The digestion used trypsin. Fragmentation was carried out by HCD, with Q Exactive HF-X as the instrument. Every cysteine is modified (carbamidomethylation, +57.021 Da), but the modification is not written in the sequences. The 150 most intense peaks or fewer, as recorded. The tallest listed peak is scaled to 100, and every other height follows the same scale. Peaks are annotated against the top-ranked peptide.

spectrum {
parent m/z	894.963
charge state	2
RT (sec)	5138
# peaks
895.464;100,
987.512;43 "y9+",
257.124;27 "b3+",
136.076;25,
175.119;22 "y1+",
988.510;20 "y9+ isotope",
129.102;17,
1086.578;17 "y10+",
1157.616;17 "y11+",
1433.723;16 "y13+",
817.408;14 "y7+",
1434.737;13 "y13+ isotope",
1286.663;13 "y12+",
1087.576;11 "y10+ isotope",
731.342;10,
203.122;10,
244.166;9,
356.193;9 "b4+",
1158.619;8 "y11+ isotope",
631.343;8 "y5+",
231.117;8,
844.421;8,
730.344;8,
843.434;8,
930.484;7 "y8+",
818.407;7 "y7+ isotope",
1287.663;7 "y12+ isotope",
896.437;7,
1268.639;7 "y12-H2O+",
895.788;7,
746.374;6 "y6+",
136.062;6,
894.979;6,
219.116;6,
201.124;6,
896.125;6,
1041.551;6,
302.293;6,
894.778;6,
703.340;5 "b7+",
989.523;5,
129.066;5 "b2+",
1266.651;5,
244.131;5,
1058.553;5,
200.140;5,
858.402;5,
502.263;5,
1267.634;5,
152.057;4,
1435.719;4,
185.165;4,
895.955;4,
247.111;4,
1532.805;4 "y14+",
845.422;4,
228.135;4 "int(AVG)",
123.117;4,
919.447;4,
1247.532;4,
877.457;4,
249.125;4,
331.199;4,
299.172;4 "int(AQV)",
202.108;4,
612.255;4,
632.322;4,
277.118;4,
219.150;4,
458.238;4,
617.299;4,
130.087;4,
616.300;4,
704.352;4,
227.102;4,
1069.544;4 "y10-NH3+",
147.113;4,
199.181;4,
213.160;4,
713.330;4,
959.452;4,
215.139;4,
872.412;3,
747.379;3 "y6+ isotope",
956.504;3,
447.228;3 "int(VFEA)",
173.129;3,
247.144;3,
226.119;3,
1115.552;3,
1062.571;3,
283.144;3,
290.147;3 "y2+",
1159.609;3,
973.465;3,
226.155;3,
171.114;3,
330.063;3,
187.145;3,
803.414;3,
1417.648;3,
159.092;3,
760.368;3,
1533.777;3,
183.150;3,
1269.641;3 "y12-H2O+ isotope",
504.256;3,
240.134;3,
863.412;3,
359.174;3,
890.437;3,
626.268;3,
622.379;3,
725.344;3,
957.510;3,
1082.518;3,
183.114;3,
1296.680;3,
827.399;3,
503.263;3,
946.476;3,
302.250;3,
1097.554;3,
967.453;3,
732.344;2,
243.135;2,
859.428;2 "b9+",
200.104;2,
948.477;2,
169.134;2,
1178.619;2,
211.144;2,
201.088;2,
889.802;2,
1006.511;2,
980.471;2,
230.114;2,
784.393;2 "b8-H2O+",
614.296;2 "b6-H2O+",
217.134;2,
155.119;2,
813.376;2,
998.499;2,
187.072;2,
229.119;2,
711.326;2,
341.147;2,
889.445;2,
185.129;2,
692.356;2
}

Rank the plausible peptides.
GAQVFEAVGLADEIVDR
Match confidence: secure, 99%
Alternative assignments: -

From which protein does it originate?
Glutamate synthase (NADH/NADPH-dependent), C-terminal part (GOGAT, D8LCE0), residues 507 to 523.

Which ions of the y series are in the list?
y1, y2, y5, y6, y7, y8, y9, y10, y11, y12, y13 and y14.

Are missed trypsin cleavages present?
No site was missed.

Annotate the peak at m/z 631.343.
It is y5+ at m/z 631.343: the last 5 residues (EIVDR), charge 1+.